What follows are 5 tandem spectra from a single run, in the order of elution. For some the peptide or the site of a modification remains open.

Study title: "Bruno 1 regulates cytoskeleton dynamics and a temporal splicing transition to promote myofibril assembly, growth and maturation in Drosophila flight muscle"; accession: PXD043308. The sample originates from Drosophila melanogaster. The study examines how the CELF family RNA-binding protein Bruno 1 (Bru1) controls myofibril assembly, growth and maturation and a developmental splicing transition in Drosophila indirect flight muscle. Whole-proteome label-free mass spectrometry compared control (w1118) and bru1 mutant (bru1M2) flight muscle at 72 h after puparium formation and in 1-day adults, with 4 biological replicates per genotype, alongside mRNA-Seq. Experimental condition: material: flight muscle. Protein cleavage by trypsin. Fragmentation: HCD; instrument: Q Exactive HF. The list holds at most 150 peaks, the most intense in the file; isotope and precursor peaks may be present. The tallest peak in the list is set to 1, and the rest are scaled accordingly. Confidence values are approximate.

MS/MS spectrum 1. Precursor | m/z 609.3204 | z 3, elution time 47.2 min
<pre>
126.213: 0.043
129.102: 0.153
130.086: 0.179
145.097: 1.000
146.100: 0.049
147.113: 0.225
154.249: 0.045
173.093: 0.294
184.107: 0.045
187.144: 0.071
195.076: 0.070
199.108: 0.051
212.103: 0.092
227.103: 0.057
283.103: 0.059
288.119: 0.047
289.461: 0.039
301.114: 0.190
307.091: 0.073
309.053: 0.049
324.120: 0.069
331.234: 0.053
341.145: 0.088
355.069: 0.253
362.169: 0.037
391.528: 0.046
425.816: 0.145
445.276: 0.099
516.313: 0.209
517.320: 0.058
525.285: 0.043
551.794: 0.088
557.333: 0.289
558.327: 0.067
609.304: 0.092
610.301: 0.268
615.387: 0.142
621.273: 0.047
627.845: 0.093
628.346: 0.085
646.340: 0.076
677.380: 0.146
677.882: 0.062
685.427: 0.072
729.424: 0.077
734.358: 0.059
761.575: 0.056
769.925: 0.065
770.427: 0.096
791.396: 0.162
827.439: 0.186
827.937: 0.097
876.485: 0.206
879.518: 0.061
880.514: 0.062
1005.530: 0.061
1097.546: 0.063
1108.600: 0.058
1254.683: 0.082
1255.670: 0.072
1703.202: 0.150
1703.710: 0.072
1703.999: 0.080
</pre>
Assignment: TADGQVFDLH[Carbamidomethyl]KPEAIK - 0.70 or TADGQVFDLHK[Carbamidomethyl]PEAIK - 0.05
Same sequence; the site is what is uncertain.
Precursor neutral mass: 1824.939 Da
Assigned peaks, taking the likeliest candidate: y1 at 147.113 | y3 at 331.234 | y5 at 557.333 | y6 at 685.427 | y7 at 879.518 | y10 at 1254.683 | y10^2+ at 627.845 | y11^2+ at 677.380 | y13^2+ at 769.925 | y14^2+ at 827.439 | b2 at 173.093 | b3 at 288.119 | y1-H2O at 129.102 | y1-NH3 at 130.086 | a2 at 145.097 | int. PE-CO at 199.108 | int. PE at 227.103 | int. DGQ at 301.114 | int. VFD at 362.169 | a2 M+1 at 146.100 | y10^2+ M+1 at 628.346 | y11^2+ M+1 at 677.882 | y13^2+ M+1 at 770.427 | y14^2+ M+1 at 827.937 | y7 M+1 at 880.514

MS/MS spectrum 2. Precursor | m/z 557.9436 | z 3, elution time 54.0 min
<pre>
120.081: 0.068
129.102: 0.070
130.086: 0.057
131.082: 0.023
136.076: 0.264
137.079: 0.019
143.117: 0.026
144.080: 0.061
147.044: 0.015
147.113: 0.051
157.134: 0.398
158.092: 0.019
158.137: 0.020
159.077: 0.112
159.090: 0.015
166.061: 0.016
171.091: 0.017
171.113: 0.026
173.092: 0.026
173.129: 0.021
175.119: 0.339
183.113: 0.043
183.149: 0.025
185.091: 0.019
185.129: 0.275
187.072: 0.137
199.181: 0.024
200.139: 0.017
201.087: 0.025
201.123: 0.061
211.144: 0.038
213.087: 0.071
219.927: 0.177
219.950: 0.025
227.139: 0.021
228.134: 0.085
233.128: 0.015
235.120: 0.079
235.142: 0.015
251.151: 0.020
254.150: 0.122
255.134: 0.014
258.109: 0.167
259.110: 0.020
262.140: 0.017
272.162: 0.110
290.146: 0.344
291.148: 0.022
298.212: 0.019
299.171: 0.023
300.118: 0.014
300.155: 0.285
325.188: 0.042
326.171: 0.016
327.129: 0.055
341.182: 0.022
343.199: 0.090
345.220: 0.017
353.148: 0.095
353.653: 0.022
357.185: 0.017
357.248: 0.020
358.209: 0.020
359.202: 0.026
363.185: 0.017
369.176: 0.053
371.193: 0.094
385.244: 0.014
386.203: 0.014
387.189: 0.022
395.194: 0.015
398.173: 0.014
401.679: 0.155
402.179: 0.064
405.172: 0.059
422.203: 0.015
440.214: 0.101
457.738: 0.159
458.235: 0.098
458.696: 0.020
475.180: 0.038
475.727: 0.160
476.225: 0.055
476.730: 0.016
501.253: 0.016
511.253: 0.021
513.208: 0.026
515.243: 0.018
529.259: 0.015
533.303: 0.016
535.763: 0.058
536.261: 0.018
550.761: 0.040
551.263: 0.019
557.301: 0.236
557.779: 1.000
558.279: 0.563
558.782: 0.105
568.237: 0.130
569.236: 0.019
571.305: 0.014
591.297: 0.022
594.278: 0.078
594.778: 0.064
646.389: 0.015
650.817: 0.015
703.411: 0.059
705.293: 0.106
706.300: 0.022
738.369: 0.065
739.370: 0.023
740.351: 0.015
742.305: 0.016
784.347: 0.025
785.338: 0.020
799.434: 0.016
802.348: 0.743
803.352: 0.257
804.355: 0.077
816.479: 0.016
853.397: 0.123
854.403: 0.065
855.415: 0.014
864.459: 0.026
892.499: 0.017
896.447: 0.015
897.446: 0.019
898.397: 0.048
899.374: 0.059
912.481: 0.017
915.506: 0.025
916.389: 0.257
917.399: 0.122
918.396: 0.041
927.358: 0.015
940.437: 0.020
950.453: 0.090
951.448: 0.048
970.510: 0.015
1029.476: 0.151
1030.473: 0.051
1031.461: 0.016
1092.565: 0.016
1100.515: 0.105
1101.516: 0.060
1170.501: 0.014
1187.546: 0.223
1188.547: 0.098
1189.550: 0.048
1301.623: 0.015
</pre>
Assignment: IADALSALNPHYDDR picked at isotope +1 - 0.99
Precursor neutral mass: 1670.809 Da (M+1 peak)
Assigned peaks: y1 at 175.119 | y2 at 290.146 | y3 at 405.172 | y4 at 568.237 | y5 at 705.293 | y5^2+ at 353.148 | y6 at 802.348 | y6^2+ at 401.679 | y7 at 916.389 | y7^2+ at 458.696 | y8 at 1029.476 | y8^2+ at 515.243 | y9 at 1100.515 | y9^2+ at 550.761 | y10 at 1187.546 | y10^2+ at 594.278 | y11^2+ at 650.817 | b2 at 185.129 | b3 at 300.155 | b4 at 371.193 | b6 at 571.305 | y1-NH3 at 158.092 | y6-H2O at 784.347 | y7-NH3 at 899.374 | a2 at 157.134 | a3 at 272.162 | a4 at 343.199 | int. SA-CO at 131.082 | int. SA at 159.077 | int. LS-CO at 173.129 | int. LS-H2O at 183.113 | int. AD at 187.072 | int. LN-CO at 200.139 | int. LS at 201.123 | int. LN at 228.134 | int. PH at 235.120 | int. ADA at 258.109 | int. ALN at 299.171 | int. LNP at 325.188 | int. LSAL at 385.244 | int. SALN at 386.203 | int. DALS at 387.189 | int. PHYD at 513.208 | imm Y at 136.076 | imm Y M+1 at 137.079 | a2 M+1 at 158.137 | int. ADA M+1 at 259.110 | y2 M+1 at 291.148 | y5^2+ M+1 at 353.653 | y6^2+ M+1 at 402.179 | y9^2+ M+1 at 551.263 | y4 M+1 at 569.236 | y10^2+ M+1 at 594.778 | y5 M+1 at 706.300 | y6 M+1 at 803.352 | y6 M+2 at 804.355 | y7 M+1 at 917.399 | y7 M+2 at 918.396 | y8 M+1 at 1030.473 | y9 M+1 at 1101.516 | y10 M+1 at 1188.547 | y10 M+2 at 1189.550

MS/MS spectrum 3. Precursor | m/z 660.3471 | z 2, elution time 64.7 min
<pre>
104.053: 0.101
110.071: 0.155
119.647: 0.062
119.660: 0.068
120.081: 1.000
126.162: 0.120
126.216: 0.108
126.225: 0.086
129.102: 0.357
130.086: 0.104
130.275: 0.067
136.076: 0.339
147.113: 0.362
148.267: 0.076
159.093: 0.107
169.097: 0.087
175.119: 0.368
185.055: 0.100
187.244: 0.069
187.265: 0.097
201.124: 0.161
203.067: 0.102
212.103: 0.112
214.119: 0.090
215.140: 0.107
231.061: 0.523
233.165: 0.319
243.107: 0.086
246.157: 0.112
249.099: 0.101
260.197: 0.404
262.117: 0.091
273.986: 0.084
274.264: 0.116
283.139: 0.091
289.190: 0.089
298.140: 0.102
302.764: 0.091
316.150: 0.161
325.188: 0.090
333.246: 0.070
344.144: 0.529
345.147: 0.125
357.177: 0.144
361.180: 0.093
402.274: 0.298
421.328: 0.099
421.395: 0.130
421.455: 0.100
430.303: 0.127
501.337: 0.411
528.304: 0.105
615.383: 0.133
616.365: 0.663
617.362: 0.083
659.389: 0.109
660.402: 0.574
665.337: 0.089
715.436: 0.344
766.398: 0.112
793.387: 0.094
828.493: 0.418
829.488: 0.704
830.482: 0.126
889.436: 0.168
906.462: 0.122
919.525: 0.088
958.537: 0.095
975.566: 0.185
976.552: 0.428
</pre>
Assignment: DDLFNVN[Deamidated]AGIIK - 0.95
Precursor neutral mass: 1318.680 Da
Assigned peaks: y1 at 147.113 | y2 at 260.197 | y4 at 430.303 | y5 at 501.337 | y6 at 616.365 | y7 at 715.436 | y8 at 829.488 | y9 at 976.552 | b2 at 231.061 | b3 at 344.144 | y1-H2O at 129.102 | y1-NH3 at 130.086 | a2 at 203.067 | a3 at 316.150 | int. NV at 214.119 | int. FN at 262.117 | int. N[Deamidated]AGI at 357.177 | imm F at 120.081 | b3 M+1 at 345.147 | y6 M+1 at 617.362

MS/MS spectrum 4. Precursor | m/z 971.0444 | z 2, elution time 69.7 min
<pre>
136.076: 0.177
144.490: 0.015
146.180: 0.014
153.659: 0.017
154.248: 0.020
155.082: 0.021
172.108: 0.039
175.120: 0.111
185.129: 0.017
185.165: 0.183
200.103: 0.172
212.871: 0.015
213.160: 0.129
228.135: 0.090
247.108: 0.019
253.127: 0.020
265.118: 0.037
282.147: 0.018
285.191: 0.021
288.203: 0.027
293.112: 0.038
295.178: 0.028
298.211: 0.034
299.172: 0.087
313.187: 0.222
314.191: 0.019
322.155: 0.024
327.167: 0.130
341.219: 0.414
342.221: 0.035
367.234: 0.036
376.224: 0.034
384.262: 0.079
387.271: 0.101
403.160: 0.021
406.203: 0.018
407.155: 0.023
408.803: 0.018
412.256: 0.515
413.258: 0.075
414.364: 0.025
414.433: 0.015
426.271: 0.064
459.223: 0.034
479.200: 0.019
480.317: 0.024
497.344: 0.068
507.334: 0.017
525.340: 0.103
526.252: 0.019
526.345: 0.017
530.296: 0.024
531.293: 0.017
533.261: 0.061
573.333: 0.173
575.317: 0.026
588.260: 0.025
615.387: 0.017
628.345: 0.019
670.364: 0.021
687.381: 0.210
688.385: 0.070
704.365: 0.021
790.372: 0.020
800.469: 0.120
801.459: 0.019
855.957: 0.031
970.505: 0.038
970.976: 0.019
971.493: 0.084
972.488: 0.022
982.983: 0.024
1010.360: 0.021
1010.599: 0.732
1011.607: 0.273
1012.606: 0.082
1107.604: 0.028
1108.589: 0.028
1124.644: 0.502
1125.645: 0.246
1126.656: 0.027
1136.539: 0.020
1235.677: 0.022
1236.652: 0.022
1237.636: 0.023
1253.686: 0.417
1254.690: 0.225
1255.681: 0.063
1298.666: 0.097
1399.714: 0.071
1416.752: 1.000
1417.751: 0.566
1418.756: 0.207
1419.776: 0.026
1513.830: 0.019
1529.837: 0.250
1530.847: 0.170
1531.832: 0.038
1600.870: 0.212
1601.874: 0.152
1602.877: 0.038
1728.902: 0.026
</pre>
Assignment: LVQAIYENPLLNGEVIR - 0.99
Precursor neutral mass: 1940.074 Da
Assigned peaks: y1 at 175.120 | y2 at 288.203 | y3 at 387.271 | y5 at 573.333 | y6 at 687.381 | y7 at 800.469 | y9 at 1010.599 | y10 at 1124.644 | y11 at 1253.686 | y12 at 1416.752 | y13 at 1529.837 | y14 at 1600.870 | b2 at 213.160 | b3 at 341.219 | b4 at 412.256 | b5 at 525.340 | y11-H2O at 1235.677 | y11-NH3 at 1236.652 | y12-NH3 at 1399.714 | y15-H2O^2+ at 855.957 | b5-H2O at 507.334 | a2 at 185.165 | a4 at 384.262 | a5 at 497.344 | int. QA-CO at 172.108 | int. AI at 185.129 | int. QA at 200.103 | int. VQ at 228.135 | int. YE-CO at 265.118 | int. YE at 293.112 | int. VQA at 299.172 | int. QAI at 313.187 | int. YEN at 407.155 | imm Y at 136.076 | int. QAI M+1 at 314.191 | b3 M+1 at 342.221 | b4 M+1 at 413.258 | b5 M+1 at 526.345 | y6 M+1 at 688.385 | y9 M+1 at 1011.607 | y9 M+2 at 1012.606 | y10 M+1 at 1125.645 | y10 M+2 at 1126.656 | y11 M+1 at 1254.690 | y12 M+1 at 1417.751 | y12 M+2 at 1418.756 | y13 M+1 at 1530.847 | y14 M+1 at 1601.874 | y14 M+2 at 1602.877

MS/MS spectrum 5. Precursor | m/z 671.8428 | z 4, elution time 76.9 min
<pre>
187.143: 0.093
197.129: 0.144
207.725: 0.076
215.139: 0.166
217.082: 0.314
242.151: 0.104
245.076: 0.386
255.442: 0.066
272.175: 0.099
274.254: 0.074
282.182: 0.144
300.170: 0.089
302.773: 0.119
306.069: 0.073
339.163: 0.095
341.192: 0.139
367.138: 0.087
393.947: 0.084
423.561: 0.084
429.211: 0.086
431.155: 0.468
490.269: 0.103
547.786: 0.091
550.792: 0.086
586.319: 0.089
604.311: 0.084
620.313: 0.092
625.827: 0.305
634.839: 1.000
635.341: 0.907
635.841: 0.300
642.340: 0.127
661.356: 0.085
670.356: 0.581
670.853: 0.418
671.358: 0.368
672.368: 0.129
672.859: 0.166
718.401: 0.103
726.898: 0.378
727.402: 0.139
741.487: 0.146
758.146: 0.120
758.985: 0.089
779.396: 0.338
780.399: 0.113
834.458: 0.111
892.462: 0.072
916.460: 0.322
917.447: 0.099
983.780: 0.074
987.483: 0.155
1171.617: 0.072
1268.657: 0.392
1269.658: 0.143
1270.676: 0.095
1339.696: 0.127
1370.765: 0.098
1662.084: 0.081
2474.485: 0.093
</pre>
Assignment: DEWLEWSATLLAPALAHHMAVGHK picked at isotope +1 - 0.99
Precursor neutral mass: 2683.342 Da (M+1 peak)
Assigned peaks: y3 at 341.192 | y6 at 642.340 | y7 at 779.396 | y8 at 916.460 | y9 at 987.483 | y10^2+ at 550.792 | y11 at 1171.617 | y11^2+ at 586.319 | y12 at 1268.657 | y12^2+ at 634.839 | y12^3+ at 423.561 | y13 at 1339.696 | y14^2+ at 726.898 | b2 at 245.076 | b3 at 431.155 | a2 at 217.082 | int. TL-CO at 187.143 | int. TL-H2O at 197.129 | int. TL at 215.139 | int. WL-CO at 272.175 | int. LAP at 282.182 | int. WL at 300.170 | int. EWL at 429.211 | y12^2+ M+1 at 635.341 | y12^2+ M+2 at 635.841 | y14^2+ M+1 at 727.402 | y7 M+1 at 780.399 | y12 M+1 at 1269.658